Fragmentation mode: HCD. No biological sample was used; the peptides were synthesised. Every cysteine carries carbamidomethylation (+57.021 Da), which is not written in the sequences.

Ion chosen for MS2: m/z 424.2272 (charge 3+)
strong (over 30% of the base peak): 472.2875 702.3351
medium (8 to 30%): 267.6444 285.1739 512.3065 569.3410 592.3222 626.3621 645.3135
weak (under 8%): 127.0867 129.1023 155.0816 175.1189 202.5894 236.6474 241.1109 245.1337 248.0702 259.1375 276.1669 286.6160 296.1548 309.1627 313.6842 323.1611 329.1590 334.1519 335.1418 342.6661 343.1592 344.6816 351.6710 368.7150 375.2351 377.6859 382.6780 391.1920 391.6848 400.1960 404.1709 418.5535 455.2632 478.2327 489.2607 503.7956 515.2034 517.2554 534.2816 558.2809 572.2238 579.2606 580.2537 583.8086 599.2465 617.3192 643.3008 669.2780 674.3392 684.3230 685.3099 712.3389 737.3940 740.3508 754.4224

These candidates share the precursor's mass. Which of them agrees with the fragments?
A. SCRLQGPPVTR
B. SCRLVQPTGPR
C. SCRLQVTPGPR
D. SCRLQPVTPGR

Option A, SCRLQGPPVTR. Matched b and y ions: 21 for A, 8 for B, 12 for C and 12 for D.

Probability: 99%
Annotated peaks: 127.0867 int GP-CO, 155.0816 int GP, 175.1189 y1, 202.5894 b3++, 236.6474 y4++, 248.0702 b2, 259.1375 y2-NH3, 276.1669 y2, 285.1739 y5++, 313.6842 y6++, 323.1611 b5++, 342.6661 b6-H2O++, 343.1592 b6-NH3++, 351.6710 b6++, 375.2351 y3, 391.1920 b7-H2O++, 391.6848 b7-NH3++, 400.1960 b7++, 404.1709 b3, 418.5535 prec-NH3+++, 455.2632 y4-NH3, 472.2875 y4, 489.2607 a4, 503.7956 y9-NH3++, 512.3065 y9++, 517.2554 b4, 558.2809 int CRLQ, 569.3410 y5, 583.8086 y10-NH3++, 592.3222 y10++, 617.3192 a5, 626.3621 y6, 645.3135 b5, 674.3392 a6, 684.3230 b6-H2O, 685.3099 b6-NH3, 702.3351 b6, 737.3940 y7-NH3, 754.4224 y7